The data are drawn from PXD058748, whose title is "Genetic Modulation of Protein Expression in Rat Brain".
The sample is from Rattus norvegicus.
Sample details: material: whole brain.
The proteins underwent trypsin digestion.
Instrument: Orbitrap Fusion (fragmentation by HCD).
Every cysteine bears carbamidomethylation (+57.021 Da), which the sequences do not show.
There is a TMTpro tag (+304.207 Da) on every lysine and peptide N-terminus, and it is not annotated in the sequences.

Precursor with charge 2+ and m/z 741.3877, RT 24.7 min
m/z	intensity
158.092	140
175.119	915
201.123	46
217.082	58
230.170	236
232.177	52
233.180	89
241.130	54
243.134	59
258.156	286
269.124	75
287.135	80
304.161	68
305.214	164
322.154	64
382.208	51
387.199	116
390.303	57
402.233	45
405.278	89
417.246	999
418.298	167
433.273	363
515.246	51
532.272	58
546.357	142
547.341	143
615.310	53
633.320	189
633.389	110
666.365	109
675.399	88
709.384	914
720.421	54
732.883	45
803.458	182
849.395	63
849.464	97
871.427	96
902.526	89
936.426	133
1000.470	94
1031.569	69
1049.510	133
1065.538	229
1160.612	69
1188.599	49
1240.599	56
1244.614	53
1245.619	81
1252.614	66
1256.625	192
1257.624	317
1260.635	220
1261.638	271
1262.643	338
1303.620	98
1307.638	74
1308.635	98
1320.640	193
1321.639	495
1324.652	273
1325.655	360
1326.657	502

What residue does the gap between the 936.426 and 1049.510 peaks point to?
A difference of 113.084 is observed; it matches leucine or isoleucine (L/I), residue mass 113.084.

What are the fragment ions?
y1 +R 175.119; y2 +E 304.161; y3 +L 417.246; y4 +D 532.272; y5 +T 633.320; y7 +SE 849.395; y8 +S 936.426; y9 +L 1049.510; b1 +Q 433.273; b2 +L 546.357; b3 +S 633.389; b4 +S 720.421; b5 +E 849.464; b7 +TD 1065.538; y1-NH3 158.092; y2-NH3 287.135; y4-NH3 515.246; y5-H2O 615.310; b8-H2O 1160.612; a1 405.278; parent-NH3^2 732.883; cleaved tag 305.214

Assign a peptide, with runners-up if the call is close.
QLSSETDLER
Conf.: 90%

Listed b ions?
b1, b2, b3, b4, b5 and b7.

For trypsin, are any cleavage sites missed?
The peptide contains none.